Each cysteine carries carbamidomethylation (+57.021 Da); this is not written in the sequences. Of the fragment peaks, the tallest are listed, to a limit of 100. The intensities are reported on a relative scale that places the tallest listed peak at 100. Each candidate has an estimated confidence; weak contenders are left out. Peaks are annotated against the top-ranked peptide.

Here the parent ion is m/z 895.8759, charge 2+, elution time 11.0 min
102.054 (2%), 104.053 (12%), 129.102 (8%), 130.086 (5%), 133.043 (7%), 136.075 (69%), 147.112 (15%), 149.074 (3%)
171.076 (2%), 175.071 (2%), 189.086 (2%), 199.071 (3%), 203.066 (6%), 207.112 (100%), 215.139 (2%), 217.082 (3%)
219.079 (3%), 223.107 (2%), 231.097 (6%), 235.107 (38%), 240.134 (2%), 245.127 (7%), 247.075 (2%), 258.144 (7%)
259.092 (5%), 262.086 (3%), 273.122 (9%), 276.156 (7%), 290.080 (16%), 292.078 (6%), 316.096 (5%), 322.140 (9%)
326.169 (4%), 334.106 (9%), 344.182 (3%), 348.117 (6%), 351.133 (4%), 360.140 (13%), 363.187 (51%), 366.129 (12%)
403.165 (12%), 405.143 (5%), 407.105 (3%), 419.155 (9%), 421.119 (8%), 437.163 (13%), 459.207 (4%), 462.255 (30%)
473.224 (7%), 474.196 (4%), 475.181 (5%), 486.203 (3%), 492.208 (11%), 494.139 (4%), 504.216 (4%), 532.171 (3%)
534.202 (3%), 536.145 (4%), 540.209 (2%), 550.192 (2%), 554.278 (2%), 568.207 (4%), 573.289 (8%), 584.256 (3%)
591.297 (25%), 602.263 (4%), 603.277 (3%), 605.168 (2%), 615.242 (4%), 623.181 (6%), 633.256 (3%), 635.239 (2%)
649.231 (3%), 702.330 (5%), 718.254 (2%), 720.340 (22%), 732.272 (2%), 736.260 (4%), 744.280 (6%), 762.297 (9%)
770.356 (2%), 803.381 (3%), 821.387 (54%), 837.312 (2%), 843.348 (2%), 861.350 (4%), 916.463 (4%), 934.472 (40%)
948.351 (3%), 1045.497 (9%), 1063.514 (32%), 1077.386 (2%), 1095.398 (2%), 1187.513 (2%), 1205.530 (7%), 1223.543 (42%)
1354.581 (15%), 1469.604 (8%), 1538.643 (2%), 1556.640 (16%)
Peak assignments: 147.112 y1 | 276.156 y2 | 363.187 y3 | 462.255 y4 | 591.297 y5 | 720.340 y6 | 821.387 y7 | 934.472 y8 | 1063.514 y9 | 1223.543 y10 | 1354.581 y11 | 1469.604 y12 | 1556.640 y13 | 235.107 b2 | 322.140 b3 | 437.163 b4 | 568.207 b5 | 129.102 y1-H2O | 130.086 y1-NH3 | 258.144 y2-H2O | 573.289 y5-H2O | 702.330 y6-H2O | 803.381 y7-H2O | 916.463 y8-H2O | 1045.497 y9-H2O | 1205.530 y10-H2O | 1538.643 y13-H2O | 419.155 b4-H2O | 550.192 b5-H2O | 207.112 a2 | 540.209 a5 | 175.071 internal SD-CO | 189.086 internal SE-CO | 199.071 internal SE-H2O | 203.066 internal SD | 215.139 internal LT | 217.082 internal SE | 219.079 internal DM-CO | 231.097 internal TE | 247.075 internal DM | 259.092 internal EE | 262.086 internal CE-CO | 290.080 internal CE | 292.078 internal MC | 316.096 internal SDM-H2O | 326.169 internal ELT-H2O | 334.106 internal SDM | 344.182 internal ELT | 348.117 internal YSD-H2O | 360.140 internal TEE | 366.129 internal YSD | 403.165 internal CEL | 407.105 internal DMC | 421.119 internal MCE | 459.207 internal TEEV | 473.224 internal ELTE | 494.139 internal SDMC | 534.202 internal MCEL | 536.145 internal DMCE | 102.054 immonium E | 104.053 immonium M | 133.043 immonium C(cam) | 136.075 immonium Y
ID: AYSDMCELTEEVSEK
Confidence: secure
Close rivals: n/a
PTMs: only the fixed ones | Molecular formula: C73H115N17O31S2 | Precursor mass error: -0.8 ppm | Bond coverage: 13 of 14 | Measured neutral mass: 1789.737 Da | Stretches of unproven order: A1-Y2

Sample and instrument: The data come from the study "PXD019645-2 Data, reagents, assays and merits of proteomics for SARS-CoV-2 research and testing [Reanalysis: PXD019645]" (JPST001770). The proteins had been digested by trypsin. Spectra were acquired on Orbitrap Fusion Lumos.